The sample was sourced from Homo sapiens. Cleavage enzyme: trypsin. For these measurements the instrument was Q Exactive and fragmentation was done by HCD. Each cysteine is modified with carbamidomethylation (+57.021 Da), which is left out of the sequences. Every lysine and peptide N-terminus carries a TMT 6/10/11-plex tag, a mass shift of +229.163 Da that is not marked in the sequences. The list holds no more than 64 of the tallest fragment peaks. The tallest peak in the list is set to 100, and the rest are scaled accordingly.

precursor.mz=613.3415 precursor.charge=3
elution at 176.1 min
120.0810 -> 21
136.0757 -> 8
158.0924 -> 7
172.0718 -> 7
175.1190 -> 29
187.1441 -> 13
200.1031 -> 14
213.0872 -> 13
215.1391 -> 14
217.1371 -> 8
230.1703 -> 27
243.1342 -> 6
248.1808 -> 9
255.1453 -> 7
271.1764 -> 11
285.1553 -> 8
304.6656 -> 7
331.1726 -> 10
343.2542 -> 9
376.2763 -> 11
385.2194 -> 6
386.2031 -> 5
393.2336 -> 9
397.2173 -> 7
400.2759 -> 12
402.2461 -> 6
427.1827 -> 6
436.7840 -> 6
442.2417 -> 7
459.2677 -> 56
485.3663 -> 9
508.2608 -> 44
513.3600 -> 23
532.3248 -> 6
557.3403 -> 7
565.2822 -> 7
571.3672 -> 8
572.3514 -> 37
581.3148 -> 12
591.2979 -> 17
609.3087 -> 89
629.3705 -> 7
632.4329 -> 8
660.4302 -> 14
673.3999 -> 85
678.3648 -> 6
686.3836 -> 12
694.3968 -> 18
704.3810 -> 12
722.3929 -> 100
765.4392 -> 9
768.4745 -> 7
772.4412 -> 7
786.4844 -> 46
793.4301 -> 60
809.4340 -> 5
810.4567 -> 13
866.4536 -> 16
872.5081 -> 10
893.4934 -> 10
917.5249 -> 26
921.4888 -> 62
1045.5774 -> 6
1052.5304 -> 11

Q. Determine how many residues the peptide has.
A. Its length is 14 residues.

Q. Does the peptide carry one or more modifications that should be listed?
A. Modifications to report: none.

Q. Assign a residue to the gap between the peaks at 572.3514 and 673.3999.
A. They sit 101.0485 apart, and that matches threonine (T) (residue mass 101.0477).

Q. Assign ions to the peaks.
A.
| m/z | ion |
|---|---|
| 175.1190 | y1 +R |
| 402.2461 | y3 +NI |
| 459.2677 | y4 +G |
| 572.3514 | y5 +L |
| 673.3999 | y6 +T |
| 786.4844 | y7 +L |
| 917.5249 | y8 +M |
| 1045.5774 | y9 +Q |
| 393.2336 | b1 +Y |
| 508.2608 | b2 +D |
| 609.3087 | b3 +T |
| 722.3929 | b4 +L |
| 793.4301 | b5 +A |
| 921.4888 | b6 +Q |
| 1052.5304 | b7 +M |
| 158.0924 | y1-NH3 |
| 271.1764 | y2-NH3 |
| 385.2194 | y3-NH3 |
| 442.2417 | y4-NH3 |
| 768.4745 | y7-H2O |
| 591.2979 | b3-H2O |
| 704.3810 | b4-H2O |
| 581.3148 | a3 |
| 694.3968 | a4 |
| 765.4392 | a5 |
| 893.4934 | a6 |
| 172.0718 | int GN |
| 187.1441 | int TL-CO |
| 200.1031 | int AQ |
| 215.1391 | int TL |
| 285.1553 | int LGN |
| 386.2031 | int TLGN |
| 136.0757 | Y immonium |
| 230.1703 | whole tag |

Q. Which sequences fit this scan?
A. YDTLAQMLTLGNIR - 0.99

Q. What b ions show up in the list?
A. b1, b2, b3, b4, b5, b6 and b7.

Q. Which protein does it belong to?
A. tRNA (adenine(58)-N(1))-methyltransferase non-catalytic subunit TRM6 (TRMT6, Q9UJA5), residues 185 to 198.

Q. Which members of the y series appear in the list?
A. y1, y3, y4, y5, y6, y7, y8 and y9.